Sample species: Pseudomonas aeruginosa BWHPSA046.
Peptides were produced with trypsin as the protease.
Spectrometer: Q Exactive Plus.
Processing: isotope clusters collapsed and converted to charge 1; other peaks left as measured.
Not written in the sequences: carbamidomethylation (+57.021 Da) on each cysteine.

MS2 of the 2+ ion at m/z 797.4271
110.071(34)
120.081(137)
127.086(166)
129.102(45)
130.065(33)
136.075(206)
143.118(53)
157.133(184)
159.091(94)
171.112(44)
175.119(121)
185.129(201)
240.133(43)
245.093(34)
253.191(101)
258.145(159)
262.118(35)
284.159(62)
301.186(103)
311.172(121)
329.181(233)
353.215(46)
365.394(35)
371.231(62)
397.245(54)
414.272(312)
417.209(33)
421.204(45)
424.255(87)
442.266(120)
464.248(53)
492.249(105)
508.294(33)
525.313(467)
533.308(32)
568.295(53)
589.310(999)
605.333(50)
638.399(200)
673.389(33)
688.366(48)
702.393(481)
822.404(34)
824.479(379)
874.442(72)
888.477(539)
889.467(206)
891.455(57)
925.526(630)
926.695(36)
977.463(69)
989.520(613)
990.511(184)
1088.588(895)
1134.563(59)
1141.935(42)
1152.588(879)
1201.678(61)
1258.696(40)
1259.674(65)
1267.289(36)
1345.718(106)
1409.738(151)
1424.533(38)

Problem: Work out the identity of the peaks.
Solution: 175.119 = y1+ | 589.310 = y5+ | 702.393 = y6+ | 888.477 = y7+ | 989.520 = y8+ | 1152.588 = y9+ | 1409.738 = y12+ | 185.129 = b2+ | 329.181 = b4+ | 442.266 = b5+ | 605.333 = b6+ | 525.313 = y5-CH4SO+ | 638.399 = y6-CH4SO+ | 824.479 = y7-CH4SO+ | 925.526 = y8-CH4SO+ | 1088.588 = y9-CH4SO+ | 1134.563 = y9-H2O+ | 568.295 = y9-NH3++ | 1201.678 = y10-CH4SO+ | 1258.696 = y11-CH4SO+ | 311.172 = b4-H2O+ | 424.255 = b5-H2O+ | 688.366 = b7-H2O+ | 874.442 = b8-H2O+ | 157.133 = a2+ | 301.186 = a4+ | 414.272 = a5+ | 143.118 = internal-GL-CO | 171.112 = internal-GL | 240.133 = internal-SGL-H2O | 258.145 = internal-SGL | 136.075 = imm. Y | 159.091 = imm. W

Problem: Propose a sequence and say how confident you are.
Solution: LASGLYTWLPM(+15.99)GLR
Confidence: firm, 99%

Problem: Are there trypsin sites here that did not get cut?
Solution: None present.